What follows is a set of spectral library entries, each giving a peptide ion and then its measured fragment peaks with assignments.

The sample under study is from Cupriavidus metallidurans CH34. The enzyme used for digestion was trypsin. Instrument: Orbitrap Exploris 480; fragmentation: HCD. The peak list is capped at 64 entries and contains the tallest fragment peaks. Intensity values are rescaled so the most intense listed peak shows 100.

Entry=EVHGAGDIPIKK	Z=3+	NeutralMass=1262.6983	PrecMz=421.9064
| mass/charge | int (%) | label |
| ----- | ----- | ----- |
| 136.076 | 16 |  |
| 141.066 | 3 |  |
| 147.113 | 30 | y1 |
| 157.134 | 7 |  |
| 159.076 | 11 |  |
| 173.055 | 3 | internal-GD |
| 175.120 | 2 |  |
| 183.114 | 6 |  |
| 183.149 | 43 | internal-IP-28 |
| 185.128 | 4 |  |
| 186.123 | 2 |  |
| 187.072 | 10 |  |
| 195.087 | 12 | internal-HG |
| 201.124 | 18 | a2 |
| 211.144 | 23 | internal-IP |
| 224.619 | 6 |  |
| 234.171 | 19 |  |
| 234.666 | 6 | y4-17^2+ |
| 235.164 | 2 |  |
| 237.135 | 3 | internal-VH |
| 242.186 | 14 | internal-IK |
| 243.176 | 64 | y4^2+ |
| 251.102 | 4 |  |
| 257.197 | 15 | y2-18 |
| 258.107 | 2 |  |
| 258.181 | 5 | y2-17 |
| 266.123 | 5 | internal-HGA |
| 275.207 | 62 | y2 |
| 299.717 | 4 | y5^2+ |
| 301.114 | 3 | internal-GAGD |
| 301.637 | 5 |  |
| 320.170 | 4 |  |
| 323.145 | 3 | internal-HGAG |
| 324.641 | 3 | b7-18^2+ |
| 333.646 | 3 | b7^2+ |
| 339.239 | 17 | internal-PIK |
| 348.167 | 23 | b3-18 |
| 357.249 | 8 |  |
| 366.178 | 32 | b3 |
| 369.185 | 2 |  |
| 376.716 | 4 |  |
| 377.697 | 3 |  |
| 388.292 | 19 | y3 |
| 405.188 | 14 | b4-18 |
| 438.173 | 66 |  |
| 448.236 | 7 |  |
| 466.234 | 3 |  |
| 467.333 | 3 | y4-18 |
| 476.226 | 16 | b5-18 |
| 485.253 | 4 |  |
| 485.344 | 100 | y4 |
| 494.238 | 10 | b5 |
| 518.305 | 3 | y10^2+ |
| 523.265 | 5 | a6 |
| 533.246 | 18 | b6-18 |
| 537.242 | 7 |  |
| 547.231 | 3 |  |
| 551.259 | 15 | b6 |
| 598.427 | 3 | y5 |
| 606.307 | 3 |  |
| 648.273 | 54 | b7-18 |
| 650.287 | 3 |  |
| 666.284 | 77 | b7 |
| 779.373 | 6 | b8 |
Probability: 99%